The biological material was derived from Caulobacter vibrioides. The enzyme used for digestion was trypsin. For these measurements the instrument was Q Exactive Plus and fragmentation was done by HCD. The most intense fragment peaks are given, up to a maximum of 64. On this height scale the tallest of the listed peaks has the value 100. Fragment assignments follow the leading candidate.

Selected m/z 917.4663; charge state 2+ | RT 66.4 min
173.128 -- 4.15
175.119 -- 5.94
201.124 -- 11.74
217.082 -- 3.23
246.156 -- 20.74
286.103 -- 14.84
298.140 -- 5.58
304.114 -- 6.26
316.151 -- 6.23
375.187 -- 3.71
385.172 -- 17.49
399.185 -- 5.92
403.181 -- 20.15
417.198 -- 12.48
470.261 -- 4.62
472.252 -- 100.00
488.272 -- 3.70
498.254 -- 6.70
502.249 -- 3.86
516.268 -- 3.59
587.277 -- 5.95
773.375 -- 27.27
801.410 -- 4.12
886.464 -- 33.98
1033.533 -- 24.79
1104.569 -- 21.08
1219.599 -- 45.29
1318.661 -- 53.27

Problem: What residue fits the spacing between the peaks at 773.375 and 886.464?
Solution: The gap amounts to 113.089; the matching residue is leucine or isoleucine (L/I) at residue mass 113.084.

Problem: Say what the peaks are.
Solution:
175.119  y1
246.156  y2
472.252  y4
587.277  y5
773.375  y7
886.464  y8
1033.533  y9
1104.569  y10
1219.599  y11
1318.661  y12
201.124  b2
316.151  b3
417.198  b4
516.268  b5
298.140  b3-H2O
399.185  b4-H2O
498.254  b5-H2O
173.128  a2
488.272  a5
217.082  DT internal
286.103  SDT-H2O internal
304.114  SDT internal
403.181  SDTV internal

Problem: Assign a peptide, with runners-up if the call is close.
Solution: ISDTVVDAFLSVDPEAR, firm, 99%

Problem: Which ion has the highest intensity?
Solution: m/z 472.252 is assigned as y4, that is, the last 4 residues (PEAR), charge 1+.

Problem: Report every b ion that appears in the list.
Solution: b2, b3, b4 and b5.